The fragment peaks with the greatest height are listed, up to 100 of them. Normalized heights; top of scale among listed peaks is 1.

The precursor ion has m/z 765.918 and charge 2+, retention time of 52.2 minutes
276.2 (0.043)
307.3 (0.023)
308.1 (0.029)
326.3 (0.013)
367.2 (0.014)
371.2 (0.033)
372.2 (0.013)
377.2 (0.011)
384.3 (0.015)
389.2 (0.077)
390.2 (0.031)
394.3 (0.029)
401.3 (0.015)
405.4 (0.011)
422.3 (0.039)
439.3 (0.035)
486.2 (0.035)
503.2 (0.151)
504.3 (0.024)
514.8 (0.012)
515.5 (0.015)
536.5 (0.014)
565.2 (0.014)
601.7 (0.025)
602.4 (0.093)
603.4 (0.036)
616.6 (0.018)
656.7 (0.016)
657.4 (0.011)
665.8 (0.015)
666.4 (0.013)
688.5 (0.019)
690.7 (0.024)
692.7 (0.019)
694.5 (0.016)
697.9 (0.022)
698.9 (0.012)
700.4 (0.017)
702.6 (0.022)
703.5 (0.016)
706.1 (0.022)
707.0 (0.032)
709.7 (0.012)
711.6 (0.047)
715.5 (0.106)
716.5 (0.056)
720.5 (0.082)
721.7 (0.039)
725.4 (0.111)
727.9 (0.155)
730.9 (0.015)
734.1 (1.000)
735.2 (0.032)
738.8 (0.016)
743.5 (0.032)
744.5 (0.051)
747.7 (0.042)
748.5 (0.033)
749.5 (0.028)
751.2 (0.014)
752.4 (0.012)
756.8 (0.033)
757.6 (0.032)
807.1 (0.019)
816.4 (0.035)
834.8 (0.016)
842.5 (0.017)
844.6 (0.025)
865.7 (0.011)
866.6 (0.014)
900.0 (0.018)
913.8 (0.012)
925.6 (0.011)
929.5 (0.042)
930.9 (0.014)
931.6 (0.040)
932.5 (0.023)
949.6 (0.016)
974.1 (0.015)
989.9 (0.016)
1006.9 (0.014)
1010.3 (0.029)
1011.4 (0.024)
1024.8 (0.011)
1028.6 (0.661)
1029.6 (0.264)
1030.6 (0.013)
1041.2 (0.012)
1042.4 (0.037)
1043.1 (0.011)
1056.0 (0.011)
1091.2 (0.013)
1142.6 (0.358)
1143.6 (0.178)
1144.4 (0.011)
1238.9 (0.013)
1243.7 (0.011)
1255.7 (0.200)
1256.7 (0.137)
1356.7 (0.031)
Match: M[+15.9949]KLNPSEISNLIR
How sure: 99%
Mods: oxidation on M1
Molecular formula: C65H115N19O21S
Monoisotopic mass: 1529.8236 Da
Bonds covered: 8 of 12
Stretches of unproven order: M1-K2, S9-I12
Interpreted peaks: b2 276.2 | b3-H2O 371.2 | b3 389.2 | b4-NH3 486.2 | b4 503.2 | b4 M+1 504.3 | y5 602.4 | y5 M+1 603.4 | y6 715.5 | y6 M+1 716.5 | b7 816.4 | y7 844.6 | b8 929.5 | y8 931.6 | y8 M+1 932.5 | y9 1028.6 | y9 M+1 1029.6 | y10 1142.6 | y10 M+1 1143.6 | y11 1255.7 | y11 M+1 1256.7 | b12 1356.7

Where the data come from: Recorded for this sample: organism: groundwater microbial community; material: filtered groundwater biomass; setting: high-CO2 cold-water geyser groundwater; extract: SDS protein extract, in-gel tryptic digest. The digestion used trypsin. Which instrument and fragmentation? LTQ Orbitrap Elite and CID. Fragment tolerance: 0.5 m/z.